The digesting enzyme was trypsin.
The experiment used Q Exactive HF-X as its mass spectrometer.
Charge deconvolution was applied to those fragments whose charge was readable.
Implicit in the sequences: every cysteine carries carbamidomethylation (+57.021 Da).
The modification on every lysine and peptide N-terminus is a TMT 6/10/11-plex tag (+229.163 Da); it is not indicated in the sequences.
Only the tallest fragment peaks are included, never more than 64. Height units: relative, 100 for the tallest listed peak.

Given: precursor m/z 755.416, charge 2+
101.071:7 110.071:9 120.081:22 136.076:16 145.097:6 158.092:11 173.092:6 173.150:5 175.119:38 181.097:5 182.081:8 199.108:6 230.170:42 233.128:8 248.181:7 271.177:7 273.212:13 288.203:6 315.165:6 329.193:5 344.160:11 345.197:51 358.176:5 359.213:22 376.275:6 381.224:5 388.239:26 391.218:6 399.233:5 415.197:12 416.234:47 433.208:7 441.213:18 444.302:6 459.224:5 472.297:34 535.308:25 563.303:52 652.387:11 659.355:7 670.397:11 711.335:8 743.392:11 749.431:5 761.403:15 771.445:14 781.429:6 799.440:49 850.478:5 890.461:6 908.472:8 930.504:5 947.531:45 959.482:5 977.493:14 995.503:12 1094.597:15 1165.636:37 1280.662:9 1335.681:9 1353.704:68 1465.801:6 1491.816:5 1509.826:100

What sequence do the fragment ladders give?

In neutral form, the 2+ precursor at m/z 755.416 has a mass of 1508.817 Da.

We read the y series from the C-terminus, starting from water plus a proton (19.018):
y1 175.119: +156.101 = R
y2 288.203: +113.084 = L/I
y ion 749.431: +461.228 = a gap of unknown composition
y ion 850.478: +101.047 = T
y ion 947.531: +97.053 = P
y ion 1094.597: +147.066 = F
y ion 1165.636: +71.039 = A
MH+ minus the last y ion: 344.19 = D with the terminal +229.16

b-ion series, N-terminus onward, starting at 1.007 (a proton):
b1 345.197: +344.190 = D with the terminal +229.16
b2 416.234: +71.037 = A
b3 563.303: +147.069 = F
b5 761.403: +198.100 = a gap that fits P + T (order open)
b6 908.472: +147.069 = F
b7 995.503: +87.031 = S

Joining the ladders at b 995.503 and y 288.203: 227.13 = a gap that fits A + R, or L/I + N, or Q + V (order open)

Combined: DAFPTFS{227.13}LR. These steps give only the mass of each gap. Each L may be isoleucine.

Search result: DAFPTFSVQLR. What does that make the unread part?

227.13 = VQ (calculated 227.127)
Calculated mass 1508.819 Da; observed 1508.817 Da.

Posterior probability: 99%
What each peak is: {"p": 1509.83, "b3": 563.30, "b1": 345.20, "b2": 416.23, "y8": 947.53, "tag ion": 230.17, "y1": 175.12, "y10": 1165.64, "a2": 388.24, "a3": 535.31, "immonium F": 120.08, "y9": 1094.60, "b5": 761.40, "b7-H2O": 977.49, "b7": 995.50, "y1-NH3": 158.09, "b5-H2O": 743.39, "b6": 908.47, "y2-NH3": 271.18, "internal PTFS": 433.21, "immonium Q": 101.07, "y2": 288.20, "b6-H2O": 890.46, "internal PT": 199.11, "internal SVQ": 315.17, "internal PT-H2O": 181.10, "y3-NH3": 399.23, "y7": 850.48, "y6": 749.43, "y8-NH3": 930.50}